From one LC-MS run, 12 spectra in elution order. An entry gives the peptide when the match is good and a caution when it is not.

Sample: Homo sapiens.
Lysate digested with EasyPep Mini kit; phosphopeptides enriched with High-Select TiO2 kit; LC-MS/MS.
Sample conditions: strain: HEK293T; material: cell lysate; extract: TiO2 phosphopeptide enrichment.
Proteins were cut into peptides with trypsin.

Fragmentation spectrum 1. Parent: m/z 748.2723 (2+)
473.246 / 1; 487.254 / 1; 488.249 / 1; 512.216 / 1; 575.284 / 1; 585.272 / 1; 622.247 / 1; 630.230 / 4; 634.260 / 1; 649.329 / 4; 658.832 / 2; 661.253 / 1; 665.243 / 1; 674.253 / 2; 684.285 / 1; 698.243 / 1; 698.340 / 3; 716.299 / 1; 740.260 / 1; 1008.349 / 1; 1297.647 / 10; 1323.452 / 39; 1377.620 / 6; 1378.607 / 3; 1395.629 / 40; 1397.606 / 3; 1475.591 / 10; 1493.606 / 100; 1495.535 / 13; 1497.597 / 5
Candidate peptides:
1. TAPGM(ox)GDQS(ph)GC(cam)YR 30%
2. TAPGM(ox)GDQSGC(cam)Y(ph)R 25%
Assignments, assuming the first:
m/z 1323.45: y_11+
m/z 1495.54: precursor+

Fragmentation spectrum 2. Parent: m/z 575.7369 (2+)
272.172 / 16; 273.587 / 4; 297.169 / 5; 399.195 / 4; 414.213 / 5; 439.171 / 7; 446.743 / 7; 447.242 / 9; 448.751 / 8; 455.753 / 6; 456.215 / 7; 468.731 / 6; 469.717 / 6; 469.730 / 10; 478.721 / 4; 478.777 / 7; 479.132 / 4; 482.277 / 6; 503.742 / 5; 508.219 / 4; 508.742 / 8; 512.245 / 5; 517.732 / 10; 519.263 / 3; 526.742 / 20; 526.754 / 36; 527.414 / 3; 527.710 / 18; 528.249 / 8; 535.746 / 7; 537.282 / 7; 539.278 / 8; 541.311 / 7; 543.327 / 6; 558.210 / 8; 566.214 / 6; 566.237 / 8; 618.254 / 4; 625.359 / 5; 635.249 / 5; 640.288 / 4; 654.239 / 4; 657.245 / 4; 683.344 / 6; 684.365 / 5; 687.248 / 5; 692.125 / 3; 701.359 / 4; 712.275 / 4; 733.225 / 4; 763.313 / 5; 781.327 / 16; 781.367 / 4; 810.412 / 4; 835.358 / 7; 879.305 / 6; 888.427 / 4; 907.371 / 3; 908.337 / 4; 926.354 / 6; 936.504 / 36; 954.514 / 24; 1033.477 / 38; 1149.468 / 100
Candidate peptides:
1. RSTS(ph)LSS(ph)PR 40%
2. RS(ph)TSLSS(ph)PR 35%
3. RST(ph)SLSS(ph)PR 10%
Assignments, assuming the first:
m/z 272.17: y_2+
m/z 414.21: b_4-H3PO4+
m/z 439.17: y_3+
m/z 526.74: precursor-H3PO4++
m/z 541.31: y_5-H3PO4+
m/z 781.33: b_7-H3PO4+
m/z 879.31: b_7+

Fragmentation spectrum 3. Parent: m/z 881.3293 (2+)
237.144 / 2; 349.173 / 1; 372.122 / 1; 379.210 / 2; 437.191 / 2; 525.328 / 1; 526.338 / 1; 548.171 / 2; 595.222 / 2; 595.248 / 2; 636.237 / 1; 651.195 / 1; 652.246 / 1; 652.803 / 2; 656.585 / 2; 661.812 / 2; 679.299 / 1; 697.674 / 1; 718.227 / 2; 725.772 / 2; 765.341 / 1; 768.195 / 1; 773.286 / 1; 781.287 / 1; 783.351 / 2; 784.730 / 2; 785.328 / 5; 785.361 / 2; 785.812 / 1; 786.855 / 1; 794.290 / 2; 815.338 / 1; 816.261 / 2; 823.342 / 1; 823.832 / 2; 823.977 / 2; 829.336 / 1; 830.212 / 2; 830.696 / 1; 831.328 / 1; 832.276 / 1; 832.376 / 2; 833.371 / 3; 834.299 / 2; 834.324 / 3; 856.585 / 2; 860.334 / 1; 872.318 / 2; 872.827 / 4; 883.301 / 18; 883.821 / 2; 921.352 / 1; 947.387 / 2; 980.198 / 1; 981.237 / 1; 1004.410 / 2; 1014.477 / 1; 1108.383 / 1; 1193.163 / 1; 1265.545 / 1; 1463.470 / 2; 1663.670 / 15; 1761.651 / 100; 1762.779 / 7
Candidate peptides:
1. SSS(ph)PRGEASSLNGES(ph)H 45%
2. SSS(ph)PRGEAS(ph)SLNGESH 20%
3. S(ph)SSPRGEASSLNGES(ph)H 5%
4. SSS(ph)PRGEASS(ph)LNGESH 5%
Assignments, assuming the first:
m/z 595.22: b_5+
m/z 652.25: b_6+
m/z 661.81: y_13-H3PO4++
m/z 781.29: b_7+
m/z 794.29: y_14++
m/z 834.32: b_8-H2O+
m/z 872.32: precursor-H2O++
m/z 872.83: precursor-NH3++
m/z 921.35: b_9-H2O+
m/z 1761.65: precursor+

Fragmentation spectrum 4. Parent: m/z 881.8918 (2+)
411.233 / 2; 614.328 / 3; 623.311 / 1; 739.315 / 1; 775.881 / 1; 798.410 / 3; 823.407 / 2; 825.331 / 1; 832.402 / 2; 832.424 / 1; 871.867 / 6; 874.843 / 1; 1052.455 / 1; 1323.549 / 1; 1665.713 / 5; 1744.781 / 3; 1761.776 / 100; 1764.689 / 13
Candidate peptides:
1. PGGVGAPSSS(ph)SPSPSPSAR via the M+1 peak 85%
Assignments:
m/z 614.33: y_6+
m/z 623.31: b_8+
m/z 798.41: y_8+
m/z 832.40: precursor-H3PO4++
m/z 1052.46: y_10+
m/z 1323.55: y_13+
m/z 1761.78: precursor+

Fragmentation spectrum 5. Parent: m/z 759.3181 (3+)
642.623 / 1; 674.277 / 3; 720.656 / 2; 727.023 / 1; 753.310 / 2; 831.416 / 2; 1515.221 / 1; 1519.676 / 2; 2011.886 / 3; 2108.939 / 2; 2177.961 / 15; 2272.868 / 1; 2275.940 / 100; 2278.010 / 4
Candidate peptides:
1. S(ph)PSHSSSNRPFT(ph)PPTSTGGSK 30%
2. S(ph)PSHS(ph)SSNRPFTPPTSTGGSK 5%
Assignments, assuming the first:
m/z 674.28: b_12-H3PO4++
m/z 753.31: precursor-H2O+++
m/z 831.42: y_9+
m/z 2011.89: y_19+
m/z 2108.94: y_20+
m/z 2275.94: precursor+

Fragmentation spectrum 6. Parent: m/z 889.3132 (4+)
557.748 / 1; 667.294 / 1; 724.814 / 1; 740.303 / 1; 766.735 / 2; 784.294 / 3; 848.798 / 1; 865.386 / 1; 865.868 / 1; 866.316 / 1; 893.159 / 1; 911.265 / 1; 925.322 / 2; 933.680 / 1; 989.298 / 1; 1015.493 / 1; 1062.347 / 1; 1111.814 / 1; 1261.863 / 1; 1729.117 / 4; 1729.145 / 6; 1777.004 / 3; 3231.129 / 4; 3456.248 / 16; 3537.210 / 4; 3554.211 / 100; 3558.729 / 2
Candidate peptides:
1. Y(ph)C(cam)SEHS(ph)VNEHEDGDGDDDEGDDEEWKPTK 30%
2. Y(ph)C(cam)S(ph)EHSVNEHEDGDGDDDEGDDEEWKPTK 25%
3. YC(cam)S(ph)EHS(ph)VNEHEDGDGDDDEGDDEEWKPTK 5%
Assignments, assuming the first:
m/z 667.29: y_11++
m/z 724.81: y_12++
m/z 766.74: b_11++
m/z 1015.49: y_8-NH3+
m/z 1062.35: b_18-H3PO4++
m/z 1261.86: b_21++
m/z 3554.21: precursor+

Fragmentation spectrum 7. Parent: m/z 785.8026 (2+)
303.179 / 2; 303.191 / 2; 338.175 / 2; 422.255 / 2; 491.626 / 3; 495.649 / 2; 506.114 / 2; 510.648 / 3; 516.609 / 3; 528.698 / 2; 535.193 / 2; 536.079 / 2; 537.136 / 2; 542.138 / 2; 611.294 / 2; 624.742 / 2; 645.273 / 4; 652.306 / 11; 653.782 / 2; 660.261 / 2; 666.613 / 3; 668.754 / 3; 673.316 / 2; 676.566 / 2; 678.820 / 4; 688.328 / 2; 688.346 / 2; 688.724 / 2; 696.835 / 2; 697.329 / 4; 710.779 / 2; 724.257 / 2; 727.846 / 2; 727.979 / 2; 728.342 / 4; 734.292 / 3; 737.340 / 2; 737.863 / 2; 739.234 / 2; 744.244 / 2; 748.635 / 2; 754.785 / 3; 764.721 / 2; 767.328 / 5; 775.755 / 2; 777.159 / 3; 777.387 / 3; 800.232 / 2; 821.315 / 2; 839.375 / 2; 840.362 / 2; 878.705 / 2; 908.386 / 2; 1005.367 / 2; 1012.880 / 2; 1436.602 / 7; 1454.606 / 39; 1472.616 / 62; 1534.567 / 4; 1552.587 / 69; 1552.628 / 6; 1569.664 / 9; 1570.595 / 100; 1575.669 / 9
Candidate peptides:
1. ERS(ph)IS(ph)ADSFDQR 90%
Assignments:
m/z 303.18: y_2+
m/z 652.31: y_5+
m/z 767.33: y_6+
m/z 821.32: b_7-H3PO4+
m/z 1005.37: y_8+
m/z 1570.60: precursor+

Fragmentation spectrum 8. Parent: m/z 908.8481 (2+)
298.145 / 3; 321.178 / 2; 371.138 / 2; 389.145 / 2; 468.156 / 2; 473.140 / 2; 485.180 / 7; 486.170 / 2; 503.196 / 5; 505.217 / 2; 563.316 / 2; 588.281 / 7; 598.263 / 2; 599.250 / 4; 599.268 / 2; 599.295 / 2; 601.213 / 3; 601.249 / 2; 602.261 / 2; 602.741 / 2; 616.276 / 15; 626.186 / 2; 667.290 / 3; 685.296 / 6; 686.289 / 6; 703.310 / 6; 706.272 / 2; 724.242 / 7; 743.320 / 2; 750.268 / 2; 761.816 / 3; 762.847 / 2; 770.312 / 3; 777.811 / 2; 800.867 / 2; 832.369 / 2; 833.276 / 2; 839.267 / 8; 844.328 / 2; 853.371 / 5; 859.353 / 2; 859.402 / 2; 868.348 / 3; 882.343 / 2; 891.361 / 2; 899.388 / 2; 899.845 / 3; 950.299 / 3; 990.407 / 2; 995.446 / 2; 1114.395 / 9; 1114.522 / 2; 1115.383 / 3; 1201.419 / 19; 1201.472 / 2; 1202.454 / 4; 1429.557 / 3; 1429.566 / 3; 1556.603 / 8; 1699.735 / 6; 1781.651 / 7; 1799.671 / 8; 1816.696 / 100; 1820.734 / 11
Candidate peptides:
1. EMQNLSFQDC(cam)Y(ph)SSK 99%
Assignments:
m/z 321.18: y_3+
m/z 371.14: b_3-H2O+
m/z 389.15: b_3+
m/z 485.18: b_4-H2O+
m/z 486.17: b_4-NH3+
m/z 503.20: b_4+
m/z 588.28: a_5+
m/z 598.26: b_5-H2O+
m/z 599.25: b_5-NH3+
m/z 601.21: y_9++
m/z 616.28: b_5+
m/z 685.30: b_6-H2O+
m/z 686.29: b_6-NH3+
m/z 703.31: b_6+
m/z 706.27: y_11-NH3++
m/z 724.24: y_5+
m/z 832.37: b_7-H2O+
m/z 839.27: y_6+
m/z 844.33: y_13++
m/z 899.85: precursor-H2O++
m/z 950.30: y_7-NH3+
m/z 1114.40: y_8+
m/z 1201.42: y_9+
m/z 1556.60: y_12+
m/z 1816.70: precursor+

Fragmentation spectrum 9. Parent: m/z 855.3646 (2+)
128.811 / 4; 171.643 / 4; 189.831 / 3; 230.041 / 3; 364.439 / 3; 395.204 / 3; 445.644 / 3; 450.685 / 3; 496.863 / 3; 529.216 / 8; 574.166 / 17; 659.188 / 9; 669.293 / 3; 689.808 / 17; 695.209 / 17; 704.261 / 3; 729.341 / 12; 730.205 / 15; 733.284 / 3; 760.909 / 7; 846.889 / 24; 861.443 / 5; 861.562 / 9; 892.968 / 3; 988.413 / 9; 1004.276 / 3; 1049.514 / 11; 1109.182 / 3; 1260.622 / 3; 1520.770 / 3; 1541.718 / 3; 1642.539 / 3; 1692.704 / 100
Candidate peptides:
1. QAMY(ph)SSTDTFTHLK 50%
2. QAMYS(ph)STDTFTHLK 5%
Assignments, assuming the first:
m/z 574.17: b_4+
m/z 861.44: y_7+
m/z 1049.51: y_9+

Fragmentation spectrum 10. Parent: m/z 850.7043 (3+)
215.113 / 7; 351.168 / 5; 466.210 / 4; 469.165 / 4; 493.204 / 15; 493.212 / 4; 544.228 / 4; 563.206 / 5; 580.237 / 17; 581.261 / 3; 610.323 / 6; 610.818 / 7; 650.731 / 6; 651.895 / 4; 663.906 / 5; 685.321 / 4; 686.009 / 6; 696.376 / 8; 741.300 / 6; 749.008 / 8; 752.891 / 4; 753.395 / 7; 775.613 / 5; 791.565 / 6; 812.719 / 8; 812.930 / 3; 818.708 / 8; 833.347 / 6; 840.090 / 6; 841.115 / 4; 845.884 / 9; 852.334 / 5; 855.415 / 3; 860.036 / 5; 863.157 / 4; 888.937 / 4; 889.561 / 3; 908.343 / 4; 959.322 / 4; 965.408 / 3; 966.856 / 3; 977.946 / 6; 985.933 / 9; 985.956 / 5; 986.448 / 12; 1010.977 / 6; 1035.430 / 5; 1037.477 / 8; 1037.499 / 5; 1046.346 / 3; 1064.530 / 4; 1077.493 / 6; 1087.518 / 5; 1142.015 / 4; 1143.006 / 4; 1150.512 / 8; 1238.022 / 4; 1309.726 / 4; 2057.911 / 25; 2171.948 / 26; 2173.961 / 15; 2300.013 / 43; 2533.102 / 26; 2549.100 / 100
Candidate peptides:
1. SYQNSPS(ph)SDDGIRPLPEYSTEK 45%
2. SYQNSPSS(ph)DDGIRPLPEYSTEK 40%
Assignments, assuming the first:
m/z 351.17: a_3+
m/z 493.20: b_4+
m/z 563.21: b_5-NH3+
m/z 580.24: b_5+
m/z 610.32: y_10++
m/z 752.89: y_13++
m/z 753.40: y_13++ iso1
m/z 833.35: b_8-H3PO4+
m/z 985.93: y_17++
m/z 1035.43: b_18-NH3++
m/z 1037.50: y_19-H3PO4++
m/z 1046.35: b_9+
m/z 1150.51: y_20++
m/z 2057.91: y_18+
m/z 2171.95: y_19+
m/z 2300.01: y_20+

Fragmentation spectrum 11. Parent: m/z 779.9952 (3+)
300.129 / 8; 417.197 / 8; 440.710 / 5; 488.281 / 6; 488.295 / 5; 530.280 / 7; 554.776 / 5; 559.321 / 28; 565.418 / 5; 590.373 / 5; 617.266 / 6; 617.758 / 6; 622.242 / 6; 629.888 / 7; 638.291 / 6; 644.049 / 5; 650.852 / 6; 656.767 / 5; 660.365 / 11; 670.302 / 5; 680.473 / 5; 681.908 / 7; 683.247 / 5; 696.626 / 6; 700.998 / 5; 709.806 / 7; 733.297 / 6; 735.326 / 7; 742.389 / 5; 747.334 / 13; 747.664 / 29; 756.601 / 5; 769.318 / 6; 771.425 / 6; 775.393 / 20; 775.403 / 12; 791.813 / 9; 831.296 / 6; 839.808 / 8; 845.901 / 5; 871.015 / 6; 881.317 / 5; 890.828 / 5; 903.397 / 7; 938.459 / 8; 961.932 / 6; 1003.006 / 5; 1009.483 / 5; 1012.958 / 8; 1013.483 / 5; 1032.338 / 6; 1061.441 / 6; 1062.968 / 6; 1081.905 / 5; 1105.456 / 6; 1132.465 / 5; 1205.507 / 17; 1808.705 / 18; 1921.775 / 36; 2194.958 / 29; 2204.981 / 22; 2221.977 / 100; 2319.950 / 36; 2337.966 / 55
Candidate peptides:
1. DTTVISHS(ph)PNTS(ph)YDTALEAR 70%
2. DTTVIS(ph)HSPNTS(ph)YDTALEAR 20%
3. DTTVISHS(ph)PNTSY(ph)DTALEAR 5%
Assignments, assuming the first:
m/z 417.20: b_4+
m/z 488.28: y_4+
m/z 530.28: b_5+
m/z 554.78: y_10-H3PO4++
m/z 559.32: y_5+
m/z 617.27: b_11++
m/z 660.37: y_6+
m/z 733.30: b_13-H3PO4++
m/z 747.33: precursor-H3PO4+++
m/z 747.66: precursor-H3PO4+++ iso1
m/z 775.39: y_7+
m/z 831.30: b_14-NH3++
m/z 839.81: b_14++
m/z 881.32: b_15-H2O++
m/z 938.46: y_8+
m/z 961.93: y_17-H3PO4++
m/z 1061.44: y_18++
m/z 1062.97: y_19-H3PO4++
m/z 1105.46: y_9+
m/z 1132.47: b_10+
m/z 1808.71: y_15+
m/z 1921.78: y_16+
m/z 2337.97: precursor+

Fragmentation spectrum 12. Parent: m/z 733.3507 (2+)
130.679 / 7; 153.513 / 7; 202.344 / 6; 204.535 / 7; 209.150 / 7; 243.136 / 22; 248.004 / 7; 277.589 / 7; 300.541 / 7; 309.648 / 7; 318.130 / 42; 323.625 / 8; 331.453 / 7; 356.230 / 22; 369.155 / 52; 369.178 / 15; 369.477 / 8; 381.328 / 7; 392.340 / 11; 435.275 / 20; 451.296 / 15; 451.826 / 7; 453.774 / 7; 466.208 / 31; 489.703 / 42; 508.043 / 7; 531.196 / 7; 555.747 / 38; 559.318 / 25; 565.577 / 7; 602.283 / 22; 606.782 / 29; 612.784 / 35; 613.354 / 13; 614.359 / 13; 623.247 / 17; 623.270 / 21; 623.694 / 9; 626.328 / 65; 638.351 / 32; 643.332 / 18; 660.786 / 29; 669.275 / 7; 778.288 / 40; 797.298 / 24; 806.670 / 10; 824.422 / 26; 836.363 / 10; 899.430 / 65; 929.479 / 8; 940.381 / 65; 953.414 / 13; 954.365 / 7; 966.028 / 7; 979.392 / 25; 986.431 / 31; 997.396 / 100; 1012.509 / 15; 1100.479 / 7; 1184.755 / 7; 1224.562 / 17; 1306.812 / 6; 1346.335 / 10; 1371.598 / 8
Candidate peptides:
1. ELILGSETPSS(ph)PR 55%
2. ELILGSETPS(ph)SPR 25%
3. ELILGSET(ph)PSSPR 15%
Assignments, assuming the first:
m/z 243.14: b_2+
m/z 318.13: int SET
m/z 451.30: b_4-H2O+
m/z 555.75: y_10++
m/z 613.35: b_6+
m/z 623.25: y_5+
m/z 626.33: y_6-H3PO4+
m/z 899.43: y_9-H3PO4+
m/z 940.38: y_8+
m/z 979.39: y_9-H2O+
m/z 997.40: y_9+
m/z 1012.51: y_10-H3PO4+